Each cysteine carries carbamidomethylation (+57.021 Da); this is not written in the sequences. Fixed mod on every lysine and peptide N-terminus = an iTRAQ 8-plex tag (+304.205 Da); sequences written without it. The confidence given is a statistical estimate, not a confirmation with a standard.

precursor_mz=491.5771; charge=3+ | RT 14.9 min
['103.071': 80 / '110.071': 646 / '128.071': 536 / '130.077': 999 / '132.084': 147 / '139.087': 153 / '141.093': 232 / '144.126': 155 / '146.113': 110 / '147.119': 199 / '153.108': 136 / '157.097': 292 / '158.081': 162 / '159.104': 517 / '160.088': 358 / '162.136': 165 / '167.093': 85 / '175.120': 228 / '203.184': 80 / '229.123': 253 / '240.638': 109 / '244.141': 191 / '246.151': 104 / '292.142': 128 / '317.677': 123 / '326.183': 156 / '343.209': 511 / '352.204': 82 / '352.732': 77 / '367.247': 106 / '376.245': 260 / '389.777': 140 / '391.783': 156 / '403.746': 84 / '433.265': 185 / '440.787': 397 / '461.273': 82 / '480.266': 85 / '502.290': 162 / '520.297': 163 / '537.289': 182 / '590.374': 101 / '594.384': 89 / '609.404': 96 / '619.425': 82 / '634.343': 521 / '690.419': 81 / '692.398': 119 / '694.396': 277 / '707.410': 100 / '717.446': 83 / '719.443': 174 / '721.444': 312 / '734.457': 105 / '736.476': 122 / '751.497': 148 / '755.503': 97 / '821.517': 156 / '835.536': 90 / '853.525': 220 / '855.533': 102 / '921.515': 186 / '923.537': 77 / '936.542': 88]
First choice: AGSM(ox)GDPGHPAR (99%)
Theoretical neutral mass: 1471.7145 Da; Mass error: -3.4 ppm; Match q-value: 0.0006; Measured neutral mass: 1471.709 Da; Order not fixed by the main ion series: M4-D6
Fragment assignments:
110.07: immonium H
175.12: y1
240.64: y4++
246.15: y2
292.14: int. PGH
317.68: y6++
326.18: y3-NH3
343.21: y3
376.25: b1
433.27: b2
480.27: y4
502.29: b3-H2O
520.30: b3
537.29: y5
634.34: y6

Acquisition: The material is from Capra hircus. Sample conditions: strain: Anhui white goat; material: ovary; itraq mix: prepubertal and pubertal ovaries. Enzymatic digestion was performed using trypsin. Acquisition was done on Q Exactive HF.